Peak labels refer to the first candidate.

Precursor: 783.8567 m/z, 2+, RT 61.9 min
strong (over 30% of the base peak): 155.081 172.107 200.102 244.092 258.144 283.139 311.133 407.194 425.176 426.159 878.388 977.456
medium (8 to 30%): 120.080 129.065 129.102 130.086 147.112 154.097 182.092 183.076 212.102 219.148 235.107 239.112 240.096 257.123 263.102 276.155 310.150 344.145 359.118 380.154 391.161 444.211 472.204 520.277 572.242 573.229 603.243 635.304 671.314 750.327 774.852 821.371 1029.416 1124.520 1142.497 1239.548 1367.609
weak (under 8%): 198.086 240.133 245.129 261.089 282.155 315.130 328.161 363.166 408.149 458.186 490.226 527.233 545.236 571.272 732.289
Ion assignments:
147.112 → y1
276.155 → y2
407.194 → y3
520.277 → y4
635.304 → y5
750.327 → y6
821.371 → y7
878.388 → y8
977.456 → y9
1124.520 → y10
1239.548 → y11
1367.609 → y13
200.102 → b2
257.123 → b3
328.161 → b4
129.102 → y1-H2O
130.086 → y1-NH3
258.144 → y2-H2O
182.092 → b2-H2O
183.076 → b2-NH3
239.112 → b3-H2O
240.096 → b3-NH3
310.150 → b4-H2O
311.133 → b4-NH3
425.176 → b5-H2O
426.159 → b5-NH3
572.242 → b6-H2O
573.229 → b6-NH3
671.314 → b7-H2O
1029.416 → b11-H2O
1142.497 → b12-H2O
172.107 → a2
774.852 → precursor-H2O^2
129.065 → internal AG
235.107 → internal DF-CO
244.092 → internal GAD
245.129 → internal LM
261.089 → internal ME
263.102 → internal DF
315.130 → internal AGAD
344.145 → internal DDL
359.118 → internal GADD
391.161 → internal GADF
120.080 → immonium F
Best match: QAGADFVGADDLMEK
Certainty: 99%
Mods: none
Mass error: -2.8 ppm
Intensity explained: 81%
Bond coverage: 13 of 14
From protein: Large ribosomal subunit protein uL1 (rplA, A0A0K2G9K8)
Position in protein: 85-99
Order taken from the database: Q1-A2

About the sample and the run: Biological source: Nitrospira moscoviensis. Experimental condition: run type: fraction series; strain: M-1; genome: NZ_CP011801.1; material: cells; medium: NOB mineral salts medium with nitrite; setting: membrane bioreactor, steady state; extract: soluble protein fraction, high pH reversed-phase fractionated; fraction: high pH fraction 2. Protease: trypsin. MS instrument: Q Exactive.